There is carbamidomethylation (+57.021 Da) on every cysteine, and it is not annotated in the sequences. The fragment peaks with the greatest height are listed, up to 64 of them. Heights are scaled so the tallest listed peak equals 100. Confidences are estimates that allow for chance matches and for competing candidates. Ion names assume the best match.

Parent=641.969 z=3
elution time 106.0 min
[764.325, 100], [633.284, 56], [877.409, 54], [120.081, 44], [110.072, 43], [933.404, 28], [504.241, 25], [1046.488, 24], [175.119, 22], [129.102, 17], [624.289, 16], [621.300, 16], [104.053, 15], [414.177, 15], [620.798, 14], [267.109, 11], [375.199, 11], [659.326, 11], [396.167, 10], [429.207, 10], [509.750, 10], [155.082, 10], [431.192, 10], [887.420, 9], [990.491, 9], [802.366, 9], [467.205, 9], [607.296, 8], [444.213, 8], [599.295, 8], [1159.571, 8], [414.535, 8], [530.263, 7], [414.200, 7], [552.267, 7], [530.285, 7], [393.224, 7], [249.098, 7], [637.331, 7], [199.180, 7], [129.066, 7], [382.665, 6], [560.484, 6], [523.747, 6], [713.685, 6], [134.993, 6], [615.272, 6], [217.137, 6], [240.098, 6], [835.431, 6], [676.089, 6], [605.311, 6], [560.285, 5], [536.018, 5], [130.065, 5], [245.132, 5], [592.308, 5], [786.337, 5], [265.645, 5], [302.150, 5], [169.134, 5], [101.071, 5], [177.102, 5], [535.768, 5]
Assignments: 764.325 is y_6 | 633.284 is y_5 | 877.409 is y_7 | 120.081 is immonium F | 110.072 is immonium H | 933.404 is b_8 | 504.241 is y_4 | 1046.488 is b_9 | 175.119 is y_1 | 104.053 is immonium M | 375.199 is y_3 | 396.167 is b_3-NH3 | 990.491 is y_8 | 802.366 is b_7 | 467.205 is b_8(2+) | 1159.571 is b_10 | 552.267 is y_9-H2O(2+) | 382.665 is y_6(2+) | 523.747 is b_9(2+) | 615.272 is y_5-H2O | 217.137 is internal-ML-CO | 245.132 is internal-ML | 101.071 is immonium Q
Match: FQHQGFGMLLMEEAER at M+1 - very likely, 90%
Formula: C84H127N23O25S2
Theoretical neutral mass: 1921.8815 Da
Explained intensity: 61%
Bond coverage: 8 of 15
Species: Homo sapiens
Order taken from the database: F1-G7, A14-E15

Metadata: Derived from Homo sapiens. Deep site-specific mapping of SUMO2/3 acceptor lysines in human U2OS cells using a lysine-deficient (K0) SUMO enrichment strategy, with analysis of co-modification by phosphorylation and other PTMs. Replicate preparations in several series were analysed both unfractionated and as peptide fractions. Sample details: strain: U2OS; material: cells; method: Q Exactive HF. Digest: trypsin. The fragments were produced by HCD.